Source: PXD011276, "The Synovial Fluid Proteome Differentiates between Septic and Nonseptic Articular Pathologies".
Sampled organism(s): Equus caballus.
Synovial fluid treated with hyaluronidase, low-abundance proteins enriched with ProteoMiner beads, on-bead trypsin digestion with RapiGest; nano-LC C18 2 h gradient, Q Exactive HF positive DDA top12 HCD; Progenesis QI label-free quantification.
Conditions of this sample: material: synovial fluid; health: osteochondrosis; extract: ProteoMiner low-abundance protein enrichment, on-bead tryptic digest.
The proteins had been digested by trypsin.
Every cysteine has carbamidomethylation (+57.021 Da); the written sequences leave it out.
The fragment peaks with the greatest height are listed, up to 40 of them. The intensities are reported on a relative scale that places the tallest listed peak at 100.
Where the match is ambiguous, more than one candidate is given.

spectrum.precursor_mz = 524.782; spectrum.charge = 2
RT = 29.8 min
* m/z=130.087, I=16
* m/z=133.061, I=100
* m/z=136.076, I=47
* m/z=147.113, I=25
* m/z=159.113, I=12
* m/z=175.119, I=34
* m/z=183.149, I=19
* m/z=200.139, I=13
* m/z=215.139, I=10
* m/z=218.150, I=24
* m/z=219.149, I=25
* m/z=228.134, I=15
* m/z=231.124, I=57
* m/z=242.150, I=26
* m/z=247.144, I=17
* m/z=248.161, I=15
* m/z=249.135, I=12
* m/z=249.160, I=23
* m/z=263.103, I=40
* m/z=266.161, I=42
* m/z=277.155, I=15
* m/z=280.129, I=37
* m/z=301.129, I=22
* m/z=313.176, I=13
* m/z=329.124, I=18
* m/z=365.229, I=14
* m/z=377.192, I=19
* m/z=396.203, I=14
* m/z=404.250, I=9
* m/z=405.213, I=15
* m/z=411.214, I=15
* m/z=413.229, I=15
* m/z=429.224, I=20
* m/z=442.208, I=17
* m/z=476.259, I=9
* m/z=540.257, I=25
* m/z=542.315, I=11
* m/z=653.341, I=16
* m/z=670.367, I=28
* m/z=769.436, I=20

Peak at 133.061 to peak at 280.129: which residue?
The peaks are 147.068 apart, matching phenylalanine (F) with residue mass 147.068.

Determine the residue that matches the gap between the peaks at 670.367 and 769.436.
Observed 99.069, residue mass 99.068, matched to valine (V).

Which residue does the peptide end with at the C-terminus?
Asparagine, written N.

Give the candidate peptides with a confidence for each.
KHYLQVFN [confident]

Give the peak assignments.
  133.061 y1 +N
  280.129 y2 +F
  266.161 b2 +KH
  429.224 b3 +Y
  670.367 b5 +LQ
  769.436 b6 +V
  263.103 y2-17
  249.135 b2-17
  411.214 b3-18
  653.341 b5-17
  200.139 int. QV-28
  219.149 int. VF-28
  228.134 int. QV
  242.150 int. LQ
  247.144 int. VF
  249.160 int. YL-28
  277.155 int. YL
  301.129 int. HY
  405.213 int. YLQ
  136.076 imm. Y

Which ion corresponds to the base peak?
The signal at m/z 133.061 corresponds to y1, namely the last residue (N), charge 1+.

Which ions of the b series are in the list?
b2, b3, b5 and b6.

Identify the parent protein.
Ceruloplasmin (CP, F6PQ46), residues 900 to 907.